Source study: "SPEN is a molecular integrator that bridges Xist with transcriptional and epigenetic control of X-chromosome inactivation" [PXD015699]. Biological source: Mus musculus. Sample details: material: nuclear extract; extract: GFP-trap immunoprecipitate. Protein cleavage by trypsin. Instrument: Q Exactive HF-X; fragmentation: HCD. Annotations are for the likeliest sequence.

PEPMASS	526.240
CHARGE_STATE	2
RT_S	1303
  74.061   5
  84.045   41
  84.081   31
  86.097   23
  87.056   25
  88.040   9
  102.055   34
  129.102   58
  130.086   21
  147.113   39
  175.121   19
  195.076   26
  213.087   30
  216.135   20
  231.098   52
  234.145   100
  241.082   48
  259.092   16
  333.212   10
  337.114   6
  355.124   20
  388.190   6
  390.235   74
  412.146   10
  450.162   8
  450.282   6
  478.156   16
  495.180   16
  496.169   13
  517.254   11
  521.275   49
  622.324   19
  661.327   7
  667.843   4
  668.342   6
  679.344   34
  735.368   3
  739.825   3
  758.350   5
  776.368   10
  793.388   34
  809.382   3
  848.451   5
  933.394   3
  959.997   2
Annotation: 74.061: T immonium | 84.045: E-H2O immonium | 84.081: K-NH3 immonium | 87.056: N immonium | 102.055: a1 | 129.102: y1-H2O | 130.086: y1-NH3 | 147.113: y1 | 216.135: y2-H2O | 231.098: a2 | 234.145: y2 | 241.082: b2-H2O | 259.092: b2 | 333.212: y3 | 355.124: b3-H2O | 388.190: y8-H2O^2+ | 390.235: y4 | 412.146: b4-H2O | 521.275: y5 | 622.324: y6 | 661.327: y7-H2O | 679.344: y7 | 776.368: y8-NH3 | 793.388: y8
Call: EENGTMGVSK (confidence 0.99)
PTMs: none | Chemical formula: C41H70N12O18S | Backbone bonds with an ion: 8 of 9 | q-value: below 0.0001 | Source protein: THO complex subunit 2 (Thoc2, B1AZI6)